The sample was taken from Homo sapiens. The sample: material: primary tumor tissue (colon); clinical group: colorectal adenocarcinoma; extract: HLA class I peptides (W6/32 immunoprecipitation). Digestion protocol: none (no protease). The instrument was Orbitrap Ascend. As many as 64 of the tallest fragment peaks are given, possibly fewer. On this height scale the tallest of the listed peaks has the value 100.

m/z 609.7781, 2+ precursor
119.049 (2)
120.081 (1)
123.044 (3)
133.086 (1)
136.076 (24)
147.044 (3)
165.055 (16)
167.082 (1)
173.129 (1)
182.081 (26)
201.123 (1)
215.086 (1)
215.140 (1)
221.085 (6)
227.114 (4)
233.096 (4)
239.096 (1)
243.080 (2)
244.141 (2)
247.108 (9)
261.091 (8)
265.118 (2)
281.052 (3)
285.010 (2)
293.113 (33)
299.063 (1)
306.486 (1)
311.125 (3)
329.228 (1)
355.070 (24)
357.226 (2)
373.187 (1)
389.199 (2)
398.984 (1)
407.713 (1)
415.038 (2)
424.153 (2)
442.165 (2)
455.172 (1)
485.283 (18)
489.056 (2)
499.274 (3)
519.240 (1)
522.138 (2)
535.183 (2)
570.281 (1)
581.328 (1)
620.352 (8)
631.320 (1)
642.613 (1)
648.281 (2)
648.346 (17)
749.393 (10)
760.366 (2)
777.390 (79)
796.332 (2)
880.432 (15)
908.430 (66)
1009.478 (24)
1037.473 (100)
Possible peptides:
* SRIQYEMEY [0.99]
Modifications: none
Calculated mass: 1217.5387 Da
Precursor mass error: +2.4 ppm
Bond coverage: 7 of 8
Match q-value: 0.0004
Observed mass: 1217.542 Da
Order taken from the database: S1-R2
Peak annotations: 182.081 -> y1 +Y, 311.125 -> y2 +E, 442.165 -> y3 +M, 244.141 -> b2 +SR, 357.226 -> b3 +I, 485.283 -> b4 +Q, 648.346 -> b5 +Y, 777.390 -> b6 +E, 389.199 -> b6²⁺, 908.430 -> b7 +M, 1037.473 -> b8 +E, 519.240 -> b8²⁺, 293.113 -> y2-H2O, 424.153 -> y3-H2O, 227.114 -> b2-NH3, 631.320 -> b5-NH3, 760.366 -> b6-NH3, 329.228 -> a3, 620.352 -> a5, 749.393 -> a6, 880.432 -> a7, 1009.478 -> a8, 233.096 -> internal EM-CO, 243.080 -> internal EM-H2O, 261.091 -> internal EM, 136.076 -> imm(Y)